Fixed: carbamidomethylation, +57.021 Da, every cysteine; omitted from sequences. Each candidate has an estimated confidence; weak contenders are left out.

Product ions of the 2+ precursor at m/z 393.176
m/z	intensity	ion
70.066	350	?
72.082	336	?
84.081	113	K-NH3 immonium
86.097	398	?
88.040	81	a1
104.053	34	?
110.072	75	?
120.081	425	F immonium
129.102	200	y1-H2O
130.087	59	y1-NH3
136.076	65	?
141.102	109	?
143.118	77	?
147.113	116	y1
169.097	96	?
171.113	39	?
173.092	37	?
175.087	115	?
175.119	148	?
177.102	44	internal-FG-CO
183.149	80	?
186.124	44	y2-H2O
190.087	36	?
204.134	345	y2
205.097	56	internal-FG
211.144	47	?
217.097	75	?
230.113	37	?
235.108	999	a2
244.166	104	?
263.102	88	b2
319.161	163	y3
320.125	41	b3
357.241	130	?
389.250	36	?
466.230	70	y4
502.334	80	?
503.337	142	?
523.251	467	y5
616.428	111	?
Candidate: DFGFDGK (confidence 0.99)
Mods: none
Formula: C36H48N8O12
Backbone bonds with an ion: 5 of 6
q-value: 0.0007
Residues whose order the peaks leave open: D1-F2

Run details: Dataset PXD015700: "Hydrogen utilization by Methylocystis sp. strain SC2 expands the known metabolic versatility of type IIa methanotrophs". The sample under study is from Methylocystis hydrogenophila. Experimental condition: strain: SC2; material: cells. Peptides were produced with trypsin as the protease. Analysis was carried out on Q Exactive.